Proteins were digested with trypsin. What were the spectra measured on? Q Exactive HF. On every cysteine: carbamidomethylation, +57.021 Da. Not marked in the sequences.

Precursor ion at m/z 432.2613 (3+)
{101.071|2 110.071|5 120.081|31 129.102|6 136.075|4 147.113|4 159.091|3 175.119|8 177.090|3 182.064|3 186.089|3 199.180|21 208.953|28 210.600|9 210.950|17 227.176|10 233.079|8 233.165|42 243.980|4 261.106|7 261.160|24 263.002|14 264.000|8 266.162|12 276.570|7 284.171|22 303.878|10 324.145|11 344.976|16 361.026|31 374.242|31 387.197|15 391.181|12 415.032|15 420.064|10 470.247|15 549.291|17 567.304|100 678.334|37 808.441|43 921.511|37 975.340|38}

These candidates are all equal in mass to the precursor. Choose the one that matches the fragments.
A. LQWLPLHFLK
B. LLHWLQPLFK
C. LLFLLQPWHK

LLFLLQPWHK, option C. Per candidate, the matched b and y ions number 1 for A, 2 for B and 7 for C.

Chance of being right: 99%
Matched peaks: 567.304 y4; 808.441 y6; 233.165 internal LF-CO; 678.334 y5-NH3; 374.242 b3; 120.081 Imm-F; 261.160 internal LF; 284.171 y2; 199.180 a2; 549.291 y4-H2O; 470.247 y3; 266.162 y2-H2O; 324.145 internal WH; 227.176 b2; 129.102 y1-H2O; 110.071 Imm-H; 147.113 y1; 159.091 Imm-W; 101.071 Imm-Q